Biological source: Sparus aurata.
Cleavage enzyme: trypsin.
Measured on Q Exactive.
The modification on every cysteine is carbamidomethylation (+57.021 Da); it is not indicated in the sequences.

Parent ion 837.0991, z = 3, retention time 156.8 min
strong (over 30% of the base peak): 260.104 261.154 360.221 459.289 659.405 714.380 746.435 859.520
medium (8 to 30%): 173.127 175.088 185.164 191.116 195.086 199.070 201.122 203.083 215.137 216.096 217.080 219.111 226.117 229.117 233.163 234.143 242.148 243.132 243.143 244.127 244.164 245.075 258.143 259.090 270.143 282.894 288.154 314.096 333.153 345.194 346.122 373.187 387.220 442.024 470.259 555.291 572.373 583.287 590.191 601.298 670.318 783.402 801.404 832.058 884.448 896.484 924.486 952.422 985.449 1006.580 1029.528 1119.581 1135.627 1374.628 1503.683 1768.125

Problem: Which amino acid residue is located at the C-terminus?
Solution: The residue is lysine (K).

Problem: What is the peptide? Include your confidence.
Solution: MAGLLDLSIDESEEFLSSLVVNK
ID confidence: almost certain, 99%

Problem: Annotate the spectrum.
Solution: 746.435 is y7, 261.154 is y2, 360.221 is y3, 859.520 is y8, 659.405 is y6, 459.289 is y4, 260.104 is b3, 714.380 is b7, 1006.580 is y9, 387.220 is int(SSLV), 201.122 is int(LS), 373.187 is b4, 1503.683 is b14, 601.298 is b6, 346.122 is int(ESE), 229.117 is int(LD), 203.083 is b2, 270.143 is int(LSS-H2O), 572.373 is y5, 783.402 is b8-H2O, 259.090 is int(EE), 244.127 is y2-NH3, 245.075 is int(DE), 217.080 is int(ES), 199.070 is int(ES-H2O), 173.127 is int(LS-CO), 1135.627 is y10, 242.148 is int(AGL), 345.194 is a4, 288.154 is int(LSS), 583.287 is b6-H2O, 175.088 is a2, 243.143 is y2-H2O, 1374.628 is b13, 801.404 is b8, 1029.528 is b10, 896.484 is b9-H2O

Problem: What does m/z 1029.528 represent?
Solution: The peak at m/z 1029.528 is assigned to b10, which represents the first 10 residues (MAGLLDLSID), charge 1+.

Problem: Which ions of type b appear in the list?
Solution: b2, b3, b4, b6, b7, b8, b10, b13 and b14.

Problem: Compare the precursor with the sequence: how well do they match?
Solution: The expected m/z is 837.0963, making the error +3.4 ppm.

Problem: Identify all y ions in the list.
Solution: y2, y3, y4, y5, y6, y7, y8, y9 and y10.